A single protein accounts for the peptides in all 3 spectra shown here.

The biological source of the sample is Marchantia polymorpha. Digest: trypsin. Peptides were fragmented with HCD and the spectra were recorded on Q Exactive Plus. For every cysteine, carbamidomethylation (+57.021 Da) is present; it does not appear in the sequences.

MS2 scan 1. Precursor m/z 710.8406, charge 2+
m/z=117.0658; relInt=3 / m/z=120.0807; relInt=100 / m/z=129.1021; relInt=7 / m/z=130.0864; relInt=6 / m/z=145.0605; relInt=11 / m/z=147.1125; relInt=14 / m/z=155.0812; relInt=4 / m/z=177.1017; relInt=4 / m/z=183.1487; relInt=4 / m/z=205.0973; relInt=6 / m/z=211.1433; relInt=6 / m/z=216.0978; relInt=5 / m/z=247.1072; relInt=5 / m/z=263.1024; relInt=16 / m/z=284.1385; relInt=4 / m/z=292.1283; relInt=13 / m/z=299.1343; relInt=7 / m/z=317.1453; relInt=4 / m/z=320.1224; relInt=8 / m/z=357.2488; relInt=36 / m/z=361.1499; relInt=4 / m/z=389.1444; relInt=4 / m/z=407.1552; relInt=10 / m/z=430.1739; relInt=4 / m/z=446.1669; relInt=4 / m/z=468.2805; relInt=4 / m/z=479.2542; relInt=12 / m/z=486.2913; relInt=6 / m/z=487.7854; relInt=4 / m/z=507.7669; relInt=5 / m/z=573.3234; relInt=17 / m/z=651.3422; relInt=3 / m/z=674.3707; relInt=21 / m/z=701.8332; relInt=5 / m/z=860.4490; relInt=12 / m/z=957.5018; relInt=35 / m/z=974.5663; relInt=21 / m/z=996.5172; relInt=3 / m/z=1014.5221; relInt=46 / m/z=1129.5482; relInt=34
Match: SGFDGPWTSEPLK - 99%
Ion assignments: y1 = 147.1125; y3 = 357.2488; y4 = 486.2913; y5 = 573.3234; y6 = 674.3707; y7 = 860.4490; y8 = 957.5018; y8^2 = 479.2542; y9 = 1014.5221; y9^2 = 507.7669; y10 = 1129.5482; b2 = 145.0605; b3 = 292.1283; b4 = 407.1552; y1-H2O = 129.1021; y1-NH3 = 130.0864; y4-H2O = 468.2805; y9-H2O = 996.5172; b4-H2O = 389.1444; b5-H2O = 446.1669; a2 = 117.0658; precursor-H2O^2 = 701.8332; internal GP = 155.0812; internal GF-CO = 177.1017; internal PL-CO = 183.1487; internal GF = 205.0973; internal PL = 211.1433; internal FD = 263.1024; internal PW = 284.1385; internal GFD = 320.1224; Imm-F = 120.0807
Likely co-fragmented peptide: SGATMPLIYNINK, charge 2, m/z 711.38; its peaks: b3 = 216.0978; b4 = 317.1453; y5 = 651.3422; y8 = 974.5663

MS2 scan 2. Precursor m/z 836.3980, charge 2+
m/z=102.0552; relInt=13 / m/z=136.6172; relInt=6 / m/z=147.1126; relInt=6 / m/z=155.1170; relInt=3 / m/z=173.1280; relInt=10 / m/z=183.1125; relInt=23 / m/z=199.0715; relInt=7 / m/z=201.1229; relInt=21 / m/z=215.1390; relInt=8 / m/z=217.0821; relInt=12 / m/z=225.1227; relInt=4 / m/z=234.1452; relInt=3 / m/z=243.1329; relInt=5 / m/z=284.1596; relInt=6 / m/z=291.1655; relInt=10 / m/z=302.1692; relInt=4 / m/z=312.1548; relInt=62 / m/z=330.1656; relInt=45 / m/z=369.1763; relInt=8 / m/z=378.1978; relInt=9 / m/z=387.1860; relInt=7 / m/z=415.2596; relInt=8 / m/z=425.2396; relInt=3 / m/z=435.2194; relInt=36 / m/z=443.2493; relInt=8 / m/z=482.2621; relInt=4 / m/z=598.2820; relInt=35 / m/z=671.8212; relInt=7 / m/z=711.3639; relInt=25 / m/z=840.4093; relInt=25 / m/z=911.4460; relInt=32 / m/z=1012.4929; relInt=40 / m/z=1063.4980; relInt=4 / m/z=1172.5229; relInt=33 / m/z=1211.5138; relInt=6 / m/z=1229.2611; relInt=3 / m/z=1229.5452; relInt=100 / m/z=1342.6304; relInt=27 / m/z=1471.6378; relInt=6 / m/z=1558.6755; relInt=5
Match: LSELGCTAELYGSGSK - 99%
Ion assignments: y1 = 147.1126; y2 = 234.1452; y3 = 291.1655; y4 = 378.1978; y5 = 435.2194; y6 = 598.2820; y7 = 711.3639; y8 = 840.4093; y9 = 911.4460; y10 = 1012.4929; y11 = 1172.5229; y12 = 1229.5452; y13 = 1342.6304; y13^2 = 671.8212; b2 = 201.1229; b3 = 330.1656; b4 = 443.2493; b2-H2O = 183.1125; b3-H2O = 312.1548; b4-H2O = 425.2396; b5-H2O = 482.2621; a2 = 173.1280; a3 = 302.1692; internal SE-H2O = 199.0715; internal EL-CO = 215.1390; internal SE = 217.0821; internal EL-H2O = 225.1227; internal EL = 243.1329; internal SELG = 387.1860; Imm-E = 102.0552

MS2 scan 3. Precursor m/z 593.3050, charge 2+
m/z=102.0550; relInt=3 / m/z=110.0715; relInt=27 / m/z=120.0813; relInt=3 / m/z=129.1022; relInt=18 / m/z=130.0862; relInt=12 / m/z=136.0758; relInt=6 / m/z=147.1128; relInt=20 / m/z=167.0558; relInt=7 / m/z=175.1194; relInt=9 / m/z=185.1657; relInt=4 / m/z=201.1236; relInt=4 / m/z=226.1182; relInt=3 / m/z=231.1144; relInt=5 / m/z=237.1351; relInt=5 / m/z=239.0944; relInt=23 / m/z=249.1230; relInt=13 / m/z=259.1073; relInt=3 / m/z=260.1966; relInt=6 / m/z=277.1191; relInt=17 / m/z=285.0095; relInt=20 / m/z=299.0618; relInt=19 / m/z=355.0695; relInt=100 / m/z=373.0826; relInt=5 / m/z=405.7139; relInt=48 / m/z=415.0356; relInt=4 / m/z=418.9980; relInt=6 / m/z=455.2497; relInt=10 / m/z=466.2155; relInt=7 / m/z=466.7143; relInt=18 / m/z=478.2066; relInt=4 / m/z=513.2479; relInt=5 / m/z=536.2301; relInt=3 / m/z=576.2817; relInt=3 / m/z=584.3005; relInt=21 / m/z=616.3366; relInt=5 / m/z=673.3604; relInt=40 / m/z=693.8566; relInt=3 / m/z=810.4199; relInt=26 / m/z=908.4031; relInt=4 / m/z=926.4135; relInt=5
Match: EFVHGANNGLK - 99%
Ion assignments: y1 = 147.1128; y2 = 260.1966; y6 = 616.3366; y7 = 673.3604; y8 = 810.4199; y8^2 = 405.7139; y9^2 = 455.2497; b2 = 277.1191; b4 = 513.2479; b9 = 926.4135; y1-H2O = 129.1022; y1-NH3 = 130.0862; b2-H2O = 259.1073; b9-H2O = 908.4031; a1 = 102.0550; a2 = 249.1230; precursor-H2O^2 = 584.3005; internal VH = 237.1351; Imm-H = 110.0715; Imm-F = 120.0813

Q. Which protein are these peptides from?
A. L-ascorbate peroxidase (AXG93_4773s1240, A0A176WKK7).

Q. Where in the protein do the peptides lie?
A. EFVHGANNGLK (137-147), SGFDGPWTSEPLK (244-256), LSELGCTAELYGSGSK (313-328).

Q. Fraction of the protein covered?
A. In residues: 40 of 369, or 11%.